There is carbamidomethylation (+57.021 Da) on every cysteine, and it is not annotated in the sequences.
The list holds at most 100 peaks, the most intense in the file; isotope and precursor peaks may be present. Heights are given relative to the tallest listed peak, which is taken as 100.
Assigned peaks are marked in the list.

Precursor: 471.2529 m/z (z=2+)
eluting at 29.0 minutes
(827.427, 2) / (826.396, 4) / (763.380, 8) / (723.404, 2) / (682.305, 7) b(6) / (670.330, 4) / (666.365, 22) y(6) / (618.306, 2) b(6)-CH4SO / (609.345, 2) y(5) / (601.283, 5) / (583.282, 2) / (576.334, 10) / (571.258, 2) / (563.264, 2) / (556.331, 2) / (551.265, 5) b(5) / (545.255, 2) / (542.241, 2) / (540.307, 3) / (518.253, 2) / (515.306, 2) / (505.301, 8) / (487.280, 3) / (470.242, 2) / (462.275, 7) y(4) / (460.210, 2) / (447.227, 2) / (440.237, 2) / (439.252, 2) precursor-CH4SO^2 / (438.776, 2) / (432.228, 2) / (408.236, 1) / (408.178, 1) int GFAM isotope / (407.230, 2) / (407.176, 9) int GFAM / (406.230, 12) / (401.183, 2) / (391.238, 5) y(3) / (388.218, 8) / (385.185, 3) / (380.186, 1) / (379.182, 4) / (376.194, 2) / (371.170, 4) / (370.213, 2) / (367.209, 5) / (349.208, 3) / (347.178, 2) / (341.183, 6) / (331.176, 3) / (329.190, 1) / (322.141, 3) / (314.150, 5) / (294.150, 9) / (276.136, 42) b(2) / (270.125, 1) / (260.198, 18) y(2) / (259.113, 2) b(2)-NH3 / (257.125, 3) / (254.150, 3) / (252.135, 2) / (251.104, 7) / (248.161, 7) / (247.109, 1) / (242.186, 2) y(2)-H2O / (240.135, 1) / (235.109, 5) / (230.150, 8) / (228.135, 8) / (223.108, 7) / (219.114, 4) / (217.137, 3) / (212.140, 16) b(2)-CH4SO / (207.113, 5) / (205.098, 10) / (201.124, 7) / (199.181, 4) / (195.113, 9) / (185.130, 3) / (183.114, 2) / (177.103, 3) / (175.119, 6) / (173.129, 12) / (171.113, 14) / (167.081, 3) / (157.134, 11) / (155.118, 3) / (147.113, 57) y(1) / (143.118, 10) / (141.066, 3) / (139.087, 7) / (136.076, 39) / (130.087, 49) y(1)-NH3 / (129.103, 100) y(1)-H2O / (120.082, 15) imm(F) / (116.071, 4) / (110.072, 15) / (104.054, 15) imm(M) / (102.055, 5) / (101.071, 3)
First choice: M[Oxidation]KGFAMIK
Confidence: 0.99
Molecular formula: C42H72N10O10S2
Theoretical neutral mass: 940.4874 Da
Neutral mass: 940.491 Da
Stretches of unproven order: M1-K2
Likely co-fragmented peptide: LSYAVGTTK (2+, m/z 470.26): 201.124 is b(2), 248.161 is y(2), 349.208 is y(3), 406.230 is y(4), 505.301 is y(5), 576.334 is y(6)

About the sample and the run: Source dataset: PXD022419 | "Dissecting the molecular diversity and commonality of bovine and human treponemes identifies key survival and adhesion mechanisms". The sample: material: cell pellet. The enzyme used for digestion was trypsin. Instrument: Q Exactive.